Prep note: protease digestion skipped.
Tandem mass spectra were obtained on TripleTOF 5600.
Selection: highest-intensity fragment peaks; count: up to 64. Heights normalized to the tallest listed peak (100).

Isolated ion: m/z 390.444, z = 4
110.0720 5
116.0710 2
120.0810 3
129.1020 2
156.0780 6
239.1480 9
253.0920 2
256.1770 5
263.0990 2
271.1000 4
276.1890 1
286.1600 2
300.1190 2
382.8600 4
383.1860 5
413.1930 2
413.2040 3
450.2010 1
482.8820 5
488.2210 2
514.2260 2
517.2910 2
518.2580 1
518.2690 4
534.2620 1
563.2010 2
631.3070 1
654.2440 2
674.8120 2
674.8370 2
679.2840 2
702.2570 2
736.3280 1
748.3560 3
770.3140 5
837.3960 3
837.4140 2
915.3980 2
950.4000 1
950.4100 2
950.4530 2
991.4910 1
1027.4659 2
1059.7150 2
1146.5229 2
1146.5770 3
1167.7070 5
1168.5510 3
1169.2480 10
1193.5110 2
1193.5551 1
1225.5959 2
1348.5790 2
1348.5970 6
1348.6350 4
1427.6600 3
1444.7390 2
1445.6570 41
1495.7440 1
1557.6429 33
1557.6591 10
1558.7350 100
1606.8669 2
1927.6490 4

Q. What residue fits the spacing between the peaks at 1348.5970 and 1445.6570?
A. Observed difference: 97.0600. Matching residue: proline (P). Residue mass: 97.0528.

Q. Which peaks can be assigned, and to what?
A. 156.0780 y1, 271.1000 y2, 514.2260 y4, 1146.5770 y9, 382.8600 y9^3, 631.3070 y10^2, 1348.5970 y11, 674.8120 y11^2, 450.2010 y11^3, 1445.6570 y12, 413.2040 b4, 253.0920 y2-H2O, 1427.6600 y12-H2O, 1558.7350 p, 300.1190 internal-PSD, 534.2620 internal-ERFT, 110.0720 imm(H), 120.0810 imm(F)

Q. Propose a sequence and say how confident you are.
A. LPSDERFTVDKDH
Posterior probability: 99%

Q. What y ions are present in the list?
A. y1, y2, y4, y9, y10, y11 and y12.